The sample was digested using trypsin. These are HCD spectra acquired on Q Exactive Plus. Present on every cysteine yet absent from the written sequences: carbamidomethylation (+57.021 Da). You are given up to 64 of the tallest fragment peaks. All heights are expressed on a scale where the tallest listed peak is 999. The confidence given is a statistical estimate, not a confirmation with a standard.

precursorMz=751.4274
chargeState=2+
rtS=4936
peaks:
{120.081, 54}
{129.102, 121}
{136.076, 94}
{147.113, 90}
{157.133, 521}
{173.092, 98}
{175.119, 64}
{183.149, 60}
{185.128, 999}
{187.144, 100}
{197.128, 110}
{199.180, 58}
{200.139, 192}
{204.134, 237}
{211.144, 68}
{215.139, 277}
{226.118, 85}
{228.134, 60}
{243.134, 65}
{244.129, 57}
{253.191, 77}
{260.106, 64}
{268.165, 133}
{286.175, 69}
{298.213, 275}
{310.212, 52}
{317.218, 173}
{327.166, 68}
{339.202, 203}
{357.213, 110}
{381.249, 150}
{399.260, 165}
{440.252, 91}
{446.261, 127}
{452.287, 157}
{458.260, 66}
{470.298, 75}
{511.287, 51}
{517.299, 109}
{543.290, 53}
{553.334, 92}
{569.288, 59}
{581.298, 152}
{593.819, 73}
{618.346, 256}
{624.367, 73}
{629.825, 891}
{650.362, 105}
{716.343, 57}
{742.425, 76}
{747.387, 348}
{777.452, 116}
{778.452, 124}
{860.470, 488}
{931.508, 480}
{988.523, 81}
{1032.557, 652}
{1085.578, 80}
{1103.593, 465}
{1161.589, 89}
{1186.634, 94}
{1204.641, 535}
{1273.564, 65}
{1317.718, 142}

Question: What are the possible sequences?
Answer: ALLTATALETAELGK (confidence 99%)

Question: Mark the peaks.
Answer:
mz,ion
129.10,y1-H2O
147.11,y1
157.13,a2
173.09,internal-TA
185.13,b2
187.14,internal-LT-CO
197.13,internal-LT-H2O
204.13,y2
215.14,internal-LT
226.12,internal-ATA-H2O
243.13,internal-LE
244.13,internal-ATA
268.17,internal-LTA-H2O
286.18,internal-LTA
298.21,b3
317.22,y3
357.21,internal-ATAL
381.25,b4-H2O
399.26,b4
446.26,y4
452.29,b5-H2O
470.30,b5
517.30,y5
543.29,y11-H2O(2+)
553.33,b6-H2O
593.82,y12-H2O(2+)
618.35,y6
624.37,b7-H2O
650.36,y13-H2O(2+)
742.43,parent-H2O(2+)
747.39,y7
860.47,y8
931.51,y9
1032.56,y10
1085.58,y11-H2O
1103.59,y11
1186.63,y12-H2O
1204.64,y12
1317.72,y13

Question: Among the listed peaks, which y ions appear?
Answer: y1, y2, y3, y4, y5, y6, y7, y8, y9, y10, y11, y12 and y13.